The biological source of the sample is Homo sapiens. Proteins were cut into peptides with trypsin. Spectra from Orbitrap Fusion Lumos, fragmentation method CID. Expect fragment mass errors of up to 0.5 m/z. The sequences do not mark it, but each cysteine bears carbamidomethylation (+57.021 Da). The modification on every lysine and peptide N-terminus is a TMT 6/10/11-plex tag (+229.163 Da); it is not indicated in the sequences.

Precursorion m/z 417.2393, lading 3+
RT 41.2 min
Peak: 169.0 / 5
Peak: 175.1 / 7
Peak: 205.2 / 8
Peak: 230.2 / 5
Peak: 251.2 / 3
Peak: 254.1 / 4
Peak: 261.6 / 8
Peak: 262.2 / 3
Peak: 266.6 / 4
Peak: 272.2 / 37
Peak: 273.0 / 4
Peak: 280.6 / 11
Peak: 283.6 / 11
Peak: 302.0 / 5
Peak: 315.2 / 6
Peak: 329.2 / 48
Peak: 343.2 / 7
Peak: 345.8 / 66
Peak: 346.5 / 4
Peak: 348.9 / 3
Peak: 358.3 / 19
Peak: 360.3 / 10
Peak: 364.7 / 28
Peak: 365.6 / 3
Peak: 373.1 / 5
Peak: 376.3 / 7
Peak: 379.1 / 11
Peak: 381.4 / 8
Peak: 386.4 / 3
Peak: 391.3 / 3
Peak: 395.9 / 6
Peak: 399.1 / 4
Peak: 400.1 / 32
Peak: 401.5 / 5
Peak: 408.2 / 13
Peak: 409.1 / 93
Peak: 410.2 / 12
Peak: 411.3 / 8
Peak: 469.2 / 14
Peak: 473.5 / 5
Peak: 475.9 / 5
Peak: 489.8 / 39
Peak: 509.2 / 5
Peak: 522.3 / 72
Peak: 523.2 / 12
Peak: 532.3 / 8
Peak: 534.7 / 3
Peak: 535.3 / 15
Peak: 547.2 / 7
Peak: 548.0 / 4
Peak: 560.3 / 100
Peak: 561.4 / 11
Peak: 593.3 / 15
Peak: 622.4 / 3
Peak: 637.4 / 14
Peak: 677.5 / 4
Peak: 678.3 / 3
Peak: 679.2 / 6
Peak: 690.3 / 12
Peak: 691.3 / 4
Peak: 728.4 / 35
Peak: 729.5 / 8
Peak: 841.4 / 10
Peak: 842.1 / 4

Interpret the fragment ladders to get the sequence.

The 3+ precursor at m/z 417.2393 corresponds to a neutral mass of 1248.696 Da.

In the y series, reading runs from the C-terminus and begins at water plus a proton (19.018):
y1 175.1: +156.1 = R
y2 272.2: +97.1 = P
y3 409.1: +136.9 = H
y4 522.3: +113.2 = L/I
y5 593.3: +71.0 = A
y6 690.3: +97.0 = P
Step from the final y ion to the whole peptide (MH+): 559.4 = a stretch that the mass alone does not identify

Beginning at a proton (1.007), read the b ions from the N-terminus:
b1 343.2: +342.2 = L/I with the terminal +229.16
b3 560.3: +217.1 = a gap that may be C(+57.02) + G (this step gives no order)
b5 728.4: +168.1 = a gap that may be A + P (this step gives no order)
b6 841.4: +113.0 = L/I
Mass difference, last b ion to MH+ minus H2O: 390.3 = a stretch that the mass alone does not identify

From these steps alone: L<gap 217.1>PALHPR. L stands for leucine or isoleucine, which have the same mass.

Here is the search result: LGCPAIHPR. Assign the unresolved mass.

217.1: GC(+57.02), 217.052 by calculation
Total: 1248.696 Da calculated, 1248.696 Da from the precursor.

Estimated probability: 99%
Peak annotations:
y1 175.1
y3²⁺ 205.2
y2-H2O 254.1
y4²⁺ 261.6
y2 272.2
b3²⁺ 280.6
a1 315.2
b4²⁺ 329.2
b1 343.2
y6²⁺ 345.8
b5²⁺ 364.7
y3 409.1
y3 13C 410.2
b7²⁺ 489.8
y4 522.3
y4 13C 523.2
a3 532.3
b3 560.3
b3 13C 561.4
y5 593.3
y6 690.3
y6 13C 691.3
b5 728.4
b5 13C 729.5
b6 841.4